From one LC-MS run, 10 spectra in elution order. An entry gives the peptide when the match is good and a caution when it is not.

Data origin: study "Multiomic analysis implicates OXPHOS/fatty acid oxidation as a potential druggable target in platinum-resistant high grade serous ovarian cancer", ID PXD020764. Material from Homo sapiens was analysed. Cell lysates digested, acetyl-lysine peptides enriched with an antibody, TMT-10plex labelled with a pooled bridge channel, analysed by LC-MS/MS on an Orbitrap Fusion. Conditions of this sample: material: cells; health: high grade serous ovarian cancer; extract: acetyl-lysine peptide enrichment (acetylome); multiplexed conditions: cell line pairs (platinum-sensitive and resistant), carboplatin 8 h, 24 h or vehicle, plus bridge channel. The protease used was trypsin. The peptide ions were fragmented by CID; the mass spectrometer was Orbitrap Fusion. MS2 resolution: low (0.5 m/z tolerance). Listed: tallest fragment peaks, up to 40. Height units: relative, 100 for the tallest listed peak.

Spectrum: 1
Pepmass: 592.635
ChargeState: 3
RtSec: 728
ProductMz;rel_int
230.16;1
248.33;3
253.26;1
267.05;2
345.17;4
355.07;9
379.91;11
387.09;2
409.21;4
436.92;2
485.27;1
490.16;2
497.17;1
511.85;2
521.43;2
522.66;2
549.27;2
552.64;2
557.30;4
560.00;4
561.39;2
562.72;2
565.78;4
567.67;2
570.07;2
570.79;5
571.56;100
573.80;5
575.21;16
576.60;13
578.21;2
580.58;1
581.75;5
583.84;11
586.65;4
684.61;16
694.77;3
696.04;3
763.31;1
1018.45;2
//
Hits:
- [+229.1629]-ERQDNPK[+42.0106]LDSM[+15.9949]R	90%
Residues the ladder does not order: E1-D4, P6-D9, S10-R12
Ions assigned: 684.61 is b9^2; 379.91 is b4^2; 409.21 is y3; 436.92 is b5^2; 561.39 is b7-18^2; 1018.45 is y8

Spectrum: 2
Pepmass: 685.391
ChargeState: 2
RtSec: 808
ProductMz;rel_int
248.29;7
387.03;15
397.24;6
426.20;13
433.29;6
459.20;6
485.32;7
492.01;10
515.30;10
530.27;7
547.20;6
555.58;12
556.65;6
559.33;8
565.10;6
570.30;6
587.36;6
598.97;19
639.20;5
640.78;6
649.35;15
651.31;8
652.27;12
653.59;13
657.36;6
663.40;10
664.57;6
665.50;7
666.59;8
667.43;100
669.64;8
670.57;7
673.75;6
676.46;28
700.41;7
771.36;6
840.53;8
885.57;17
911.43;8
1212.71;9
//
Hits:
- [+229.1629]-TQAK[+42.0106]ANPAAAR	99%
Residues the ladder does not order: T1-Q2, A8-R11
Ions assigned: 676.46 is parent-18^2; 885.57 is b6; 652.27 is y7-18; 492.01 is b7^2; 911.43 is y9; 840.53 is y8; 700.41 is b4; 530.27 is b3; 485.32 is y5; 459.20 is b2; 771.36 is b5

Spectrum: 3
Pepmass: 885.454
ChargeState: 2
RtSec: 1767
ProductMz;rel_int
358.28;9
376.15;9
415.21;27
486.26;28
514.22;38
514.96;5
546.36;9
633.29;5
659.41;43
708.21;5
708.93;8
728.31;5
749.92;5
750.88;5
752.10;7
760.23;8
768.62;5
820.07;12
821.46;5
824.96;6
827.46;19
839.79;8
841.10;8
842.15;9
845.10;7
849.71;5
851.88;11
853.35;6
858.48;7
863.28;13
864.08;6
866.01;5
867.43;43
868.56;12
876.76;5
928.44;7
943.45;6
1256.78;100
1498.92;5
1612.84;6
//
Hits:
- [+229.1629]-GAGVPAC[+57.0215]TPC[+57.0215]K[+42.0106]QPR	90%
Residues the ladder does not order: G1-A2, P5-C7, P9-Q12, P13-R14
Ions assigned: 1256.78 is y10; 514.22 is b4; 486.26 is a4; 415.21 is b3; 827.46 is y6; 358.28 is b2; 842.15 is b7; 928.44 is y7; 943.45 is b8; 1498.92 is b12; 749.92 is b12^2

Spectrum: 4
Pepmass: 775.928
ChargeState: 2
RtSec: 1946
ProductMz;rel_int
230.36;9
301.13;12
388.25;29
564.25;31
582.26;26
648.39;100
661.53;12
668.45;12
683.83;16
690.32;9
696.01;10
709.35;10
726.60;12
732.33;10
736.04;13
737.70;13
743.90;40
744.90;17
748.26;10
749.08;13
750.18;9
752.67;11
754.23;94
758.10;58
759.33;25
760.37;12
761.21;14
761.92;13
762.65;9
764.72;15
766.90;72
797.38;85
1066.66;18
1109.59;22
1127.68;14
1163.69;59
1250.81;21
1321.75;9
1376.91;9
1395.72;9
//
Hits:
- [+229.1629]-ASPPGDLQNPK[+42.0106]R	99%
Residues the ladder does not order: G5-D6, L7-N9, P10-K11
Ions assigned: 754.23 is b6; 797.38 is y6; 766.90 is parent-18^2; 1163.69 is y10; 564.25 is b4-18; 388.25 is b2; 582.26 is b4; 1109.59 is b9; 1250.81 is y11; 1066.66 is y9; 301.13 is b1; 1376.91 is b11

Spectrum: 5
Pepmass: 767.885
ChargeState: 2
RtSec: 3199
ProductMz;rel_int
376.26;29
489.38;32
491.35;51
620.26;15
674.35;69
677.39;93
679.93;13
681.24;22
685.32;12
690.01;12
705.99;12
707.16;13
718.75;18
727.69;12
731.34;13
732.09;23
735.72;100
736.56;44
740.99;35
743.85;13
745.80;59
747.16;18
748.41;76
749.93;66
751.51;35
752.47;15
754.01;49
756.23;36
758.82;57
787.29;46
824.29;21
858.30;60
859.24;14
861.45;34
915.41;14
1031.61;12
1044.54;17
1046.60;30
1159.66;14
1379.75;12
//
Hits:
- [+42.0106]-MDSQK[+42.0106]LAGEDK[+229.1629]	99%
Residues the ladder does not order: D2-Q4, D10-K11
Ions assigned: 677.39 is y4; 748.41 is y5; 674.35 is b5; 858.30 is b7; 758.82 is parent-18^2; 491.35 is y2; 787.29 is b6; 861.45 is y6; 376.26 is y1 or b3; 681.24 is y10^2; 1044.54 is b9; 620.26 is y3; 859.24 is b7 M+1; 1159.66 is y8 or b10; 915.41 is b8; 731.34 is y5-17; 1031.61 is y7

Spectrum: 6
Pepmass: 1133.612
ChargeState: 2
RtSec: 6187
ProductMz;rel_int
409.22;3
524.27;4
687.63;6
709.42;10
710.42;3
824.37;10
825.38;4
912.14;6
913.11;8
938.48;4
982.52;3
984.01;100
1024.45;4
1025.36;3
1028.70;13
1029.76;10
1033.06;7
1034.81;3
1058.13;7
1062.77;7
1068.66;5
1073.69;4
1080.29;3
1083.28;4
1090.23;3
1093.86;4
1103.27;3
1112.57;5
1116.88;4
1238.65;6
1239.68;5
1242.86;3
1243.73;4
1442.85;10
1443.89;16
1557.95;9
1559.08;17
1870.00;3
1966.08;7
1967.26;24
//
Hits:
- [+229.1629]-APPVDDAEVDELVLQTK[+42.0106]R	90%
Residues the ladder does not order: P2-D5, A7-E8, V9-D10, E11-V13, L14-R18
Ions assigned: 1028.70 is y8; 824.37 is b6; 1442.85 is y12; 1029.76 is y8 M+1; 709.42 is b5; 1557.95 is y13; 1966.08 is y17; 687.63 is y5; 1238.65 is b10; 1239.68 is b10 M+1; 825.38 is b6 M+1; 1024.45 is b8; 710.42 is b5 M+1; 1242.86 is y10

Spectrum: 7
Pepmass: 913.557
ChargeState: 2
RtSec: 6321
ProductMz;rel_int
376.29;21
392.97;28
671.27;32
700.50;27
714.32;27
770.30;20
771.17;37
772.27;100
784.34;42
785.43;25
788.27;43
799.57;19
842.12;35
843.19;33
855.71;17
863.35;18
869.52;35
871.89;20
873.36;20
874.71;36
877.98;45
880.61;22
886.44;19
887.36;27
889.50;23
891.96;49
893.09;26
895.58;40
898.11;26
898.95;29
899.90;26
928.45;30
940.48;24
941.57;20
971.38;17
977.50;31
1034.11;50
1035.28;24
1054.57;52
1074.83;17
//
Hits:
- [+229.1629]-ILEDVVGVPEK[+42.0106]K[+229.1629]	99%
Residues the ladder does not order: I1-D4, G7-V8, P9-K11
Ions assigned: 772.27 is y4; 1054.57 is b8; 928.45 is y6; 700.50 is b4; 376.29 is y1; 799.57 is b5

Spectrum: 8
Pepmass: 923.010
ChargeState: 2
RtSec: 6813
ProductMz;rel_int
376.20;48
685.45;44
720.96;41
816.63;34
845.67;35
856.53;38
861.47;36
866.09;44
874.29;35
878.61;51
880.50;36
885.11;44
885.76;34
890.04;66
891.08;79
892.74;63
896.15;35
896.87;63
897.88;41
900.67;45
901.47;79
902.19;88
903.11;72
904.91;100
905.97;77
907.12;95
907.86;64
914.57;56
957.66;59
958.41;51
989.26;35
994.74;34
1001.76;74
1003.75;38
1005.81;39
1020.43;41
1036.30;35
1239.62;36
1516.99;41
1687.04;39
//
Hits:
- [+229.1629]-VLNSQAYLLFYER	70%
Ions assigned: 1516.99 is y12; 1003.75 is y7

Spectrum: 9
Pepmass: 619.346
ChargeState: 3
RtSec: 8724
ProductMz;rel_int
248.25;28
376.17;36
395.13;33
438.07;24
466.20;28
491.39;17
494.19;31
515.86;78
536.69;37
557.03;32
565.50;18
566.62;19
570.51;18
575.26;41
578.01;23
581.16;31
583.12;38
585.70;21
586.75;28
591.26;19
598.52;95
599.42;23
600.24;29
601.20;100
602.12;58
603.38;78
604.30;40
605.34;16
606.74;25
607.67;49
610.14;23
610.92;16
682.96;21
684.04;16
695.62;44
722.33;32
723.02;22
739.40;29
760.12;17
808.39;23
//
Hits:
- [+229.1629]-VYWIASVIQTAGYR	90%
Residues the ladder does not order: V1-Y2, W3-V7, I8-T10, Y13-R14
Ions assigned: 515.86 is b7-18^2; 395.13 is y3; 466.20 is y4; 808.39 is y7; 682.96 is y12^2; 760.12 is b12^2

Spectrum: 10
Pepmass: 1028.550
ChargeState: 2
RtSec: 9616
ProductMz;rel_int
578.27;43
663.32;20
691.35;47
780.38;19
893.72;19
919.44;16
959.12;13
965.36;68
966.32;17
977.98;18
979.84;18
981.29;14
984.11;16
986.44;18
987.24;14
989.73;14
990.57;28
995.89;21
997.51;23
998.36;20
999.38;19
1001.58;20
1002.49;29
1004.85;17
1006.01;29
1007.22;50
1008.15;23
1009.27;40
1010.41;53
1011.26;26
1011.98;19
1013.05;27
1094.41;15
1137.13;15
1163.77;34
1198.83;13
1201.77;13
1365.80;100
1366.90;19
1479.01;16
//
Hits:
- [+229.1629]-SFNLPMLMLGGGGYTIR	90%
Residues the ladder does not order: S1-N3, P5-M6, L7-M8, G10-R17
Ions assigned: 1365.80 is y13; 691.35 is b4; 578.27 is b3; 1163.77 is b8; 663.32 is a4; 1366.90 is y13 M+1; 893.72 is y9; 780.38 is y8; 919.44 is b6; 1479.01 is y14